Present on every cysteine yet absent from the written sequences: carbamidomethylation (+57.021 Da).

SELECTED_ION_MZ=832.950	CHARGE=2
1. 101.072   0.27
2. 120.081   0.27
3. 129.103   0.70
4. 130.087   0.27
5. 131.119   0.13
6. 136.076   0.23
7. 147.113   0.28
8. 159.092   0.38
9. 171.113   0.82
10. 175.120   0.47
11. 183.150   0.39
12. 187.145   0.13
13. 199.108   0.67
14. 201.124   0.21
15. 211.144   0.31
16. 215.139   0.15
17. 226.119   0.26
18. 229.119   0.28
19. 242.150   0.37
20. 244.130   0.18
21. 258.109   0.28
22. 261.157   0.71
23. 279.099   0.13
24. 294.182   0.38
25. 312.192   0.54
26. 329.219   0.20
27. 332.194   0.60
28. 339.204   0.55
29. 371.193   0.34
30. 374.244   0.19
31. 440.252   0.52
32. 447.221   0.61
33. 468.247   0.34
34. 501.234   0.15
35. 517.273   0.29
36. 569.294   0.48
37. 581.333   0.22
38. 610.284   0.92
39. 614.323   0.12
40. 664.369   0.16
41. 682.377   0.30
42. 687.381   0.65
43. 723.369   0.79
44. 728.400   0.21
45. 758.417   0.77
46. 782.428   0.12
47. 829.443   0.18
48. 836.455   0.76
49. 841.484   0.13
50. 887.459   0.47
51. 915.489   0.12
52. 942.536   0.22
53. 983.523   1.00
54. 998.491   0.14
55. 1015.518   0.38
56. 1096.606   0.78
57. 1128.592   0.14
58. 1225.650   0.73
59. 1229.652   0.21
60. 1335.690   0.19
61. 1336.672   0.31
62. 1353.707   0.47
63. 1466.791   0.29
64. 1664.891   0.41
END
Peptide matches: {"TPLQELFLLYDANK": "confident"}
PTMs: none; Elemental formula: C78H121N17O23; Monoisotopic mass: 1663.8821 Da; Bond coverage: 13 of 13; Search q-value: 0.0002; Protein's organism: Trypanosoma brucei; Neutral mass: 1663.885 Da; Order not fixed by the main ion series: none
Annotated peaks: 101.072 = imm. Q, 120.081 = imm. F, 129.103 = y1-H2O, 130.087 = y1-NH3, 136.076 = imm. Y, 147.113 = y1, 171.113 = a2, 183.150 = PL-CO internal, 199.108 = b2, 211.144 = PL internal, 242.150 = LQ internal, 244.130 = y2-NH3, 258.109 = QE internal, 261.157 = y2, 279.099 = YD internal, 294.182 = b3-H2O, 312.192 = b3, 332.194 = y3, 339.204 = PLQ internal, 371.193 = LQE internal, 374.244 = LFL internal, 440.252 = b4, 447.221 = y4, 468.247 = PLQE internal, 569.294 = b5, 581.333 = PLQEL internal, 610.284 = y5, 664.369 = b6-H2O, 682.377 = b6, 723.369 = y6, 728.400 = PLQELF internal, 782.428 = y13^2, 829.443 = b7, 836.455 = y7, 942.536 = b8, 983.523 = y8, 1096.606 = y9, 1225.650 = y10, 1335.690 = y11-H2O, 1336.672 = y11-NH3, 1353.707 = y11, 1466.791 = y12, 1664.891 = precursor

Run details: Source species: Trypanosoma brucei. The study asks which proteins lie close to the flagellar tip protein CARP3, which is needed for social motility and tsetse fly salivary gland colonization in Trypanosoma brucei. Sample conditions: material: cells; time: bloodstream form. The protein sample was treated with trypsin for digestion. Instrument for these spectra: Q Exactive. The software merged each recognised isotope cluster into one peak at charge 1.